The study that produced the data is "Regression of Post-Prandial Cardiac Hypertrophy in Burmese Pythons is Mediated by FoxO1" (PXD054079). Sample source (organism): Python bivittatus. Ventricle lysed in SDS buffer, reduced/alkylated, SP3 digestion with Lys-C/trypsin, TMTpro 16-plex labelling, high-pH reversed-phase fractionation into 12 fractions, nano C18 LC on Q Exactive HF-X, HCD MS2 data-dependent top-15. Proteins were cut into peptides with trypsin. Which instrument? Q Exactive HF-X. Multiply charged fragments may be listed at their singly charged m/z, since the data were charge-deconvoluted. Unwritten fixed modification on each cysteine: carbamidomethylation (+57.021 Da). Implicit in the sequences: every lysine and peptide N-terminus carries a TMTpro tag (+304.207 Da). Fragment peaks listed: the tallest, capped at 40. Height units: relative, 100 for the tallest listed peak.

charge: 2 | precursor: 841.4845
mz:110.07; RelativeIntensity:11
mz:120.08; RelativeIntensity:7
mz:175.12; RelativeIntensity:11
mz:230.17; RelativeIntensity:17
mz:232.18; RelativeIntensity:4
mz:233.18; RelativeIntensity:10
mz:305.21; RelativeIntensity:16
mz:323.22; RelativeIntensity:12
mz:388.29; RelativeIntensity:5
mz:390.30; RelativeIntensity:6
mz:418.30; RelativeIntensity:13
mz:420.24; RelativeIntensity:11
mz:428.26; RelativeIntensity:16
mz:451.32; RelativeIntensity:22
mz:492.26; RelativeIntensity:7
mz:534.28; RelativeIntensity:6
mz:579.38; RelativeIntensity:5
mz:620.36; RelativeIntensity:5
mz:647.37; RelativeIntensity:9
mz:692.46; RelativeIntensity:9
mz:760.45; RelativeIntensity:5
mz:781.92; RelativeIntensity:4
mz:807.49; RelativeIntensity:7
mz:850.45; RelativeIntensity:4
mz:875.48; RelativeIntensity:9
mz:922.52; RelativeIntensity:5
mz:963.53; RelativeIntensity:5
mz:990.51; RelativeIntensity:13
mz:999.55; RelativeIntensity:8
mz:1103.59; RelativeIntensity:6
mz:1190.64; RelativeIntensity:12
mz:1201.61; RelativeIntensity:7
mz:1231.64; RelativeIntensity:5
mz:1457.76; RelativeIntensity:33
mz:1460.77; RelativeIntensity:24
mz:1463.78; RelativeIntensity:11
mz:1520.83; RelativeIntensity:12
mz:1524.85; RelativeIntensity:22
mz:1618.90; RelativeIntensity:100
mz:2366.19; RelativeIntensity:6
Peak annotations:
y1: 451.32
cleaved tag: 305.21
b6: 990.51
b1: 420.24
y3: 692.46
b5: 875.48
b3: 647.37
y4: 807.49
b7: 1103.59
b2: 534.28
b4: 760.45
y5: 922.52
b8: 1231.64
y2: 579.38
Assignment: DNLLDDLQK [0.99]
Chemical formula: C61[13C]14H126N14[15N]4O24 | Mass error: +0.1 ppm | Bond coverage: 8 of 8 | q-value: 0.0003 | Organism: Python bivittatus